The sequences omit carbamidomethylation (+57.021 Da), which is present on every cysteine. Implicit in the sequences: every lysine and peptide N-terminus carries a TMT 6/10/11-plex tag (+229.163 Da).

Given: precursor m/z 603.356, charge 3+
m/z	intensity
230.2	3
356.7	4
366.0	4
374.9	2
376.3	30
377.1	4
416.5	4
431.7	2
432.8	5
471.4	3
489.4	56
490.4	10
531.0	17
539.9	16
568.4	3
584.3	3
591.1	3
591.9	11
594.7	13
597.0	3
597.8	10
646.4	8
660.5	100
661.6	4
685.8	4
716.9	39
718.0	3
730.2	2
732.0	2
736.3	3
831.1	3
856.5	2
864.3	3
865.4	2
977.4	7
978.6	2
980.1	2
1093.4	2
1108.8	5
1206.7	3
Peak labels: [(376.3, "y1 +K"), (416.5, "y5 2+"), (736.3, "b4"), (864.3, "b5 +Q"), (432.8, "b5 2+"), (977.4, "b6 +L"), (539.9, "b7 2+ +T"), (1206.7, "b8 +Q"), (660.5, "b9 2+ +I"), (716.9, "b10 2+ +L"), (471.4, "y2-H2O"), (531.0, "b7-H2O 2+"), (489.4, "y2 or b6 2+"), (594.7, "y8 2+ or b8-H2O 2+"), (597.8, "precursor-H2O 3+"), (377.1, "y1 M+1"), (865.4, "b5 M+1"), (978.6, "b6 M+1")]
Putative peptide: DYLDQLTQILK (very high, 99%)
Molecular formula: C77[13C]8H140N16[15N]2O24
Monoisotopic mass: 1807.0497 Da
Matched intensity: 79%
Backbone bonds with an ion: 7 of 10
Taxon: Homo sapiens
Measured neutral mass: 1807.046 Da
Residues whose order the peaks leave open: D1-D4

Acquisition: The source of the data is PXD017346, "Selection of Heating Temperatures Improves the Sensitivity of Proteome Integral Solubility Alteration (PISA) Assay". Sample origin: Homo sapiens. Experimental condition: material: cell line lysate. Proteins were subjected to digestion with trypsin. Tandem mass spectra were obtained on Orbitrap Fusion by means of CID fragmentation. Fragment masses are of low resolution, good to about 0.5 m/z.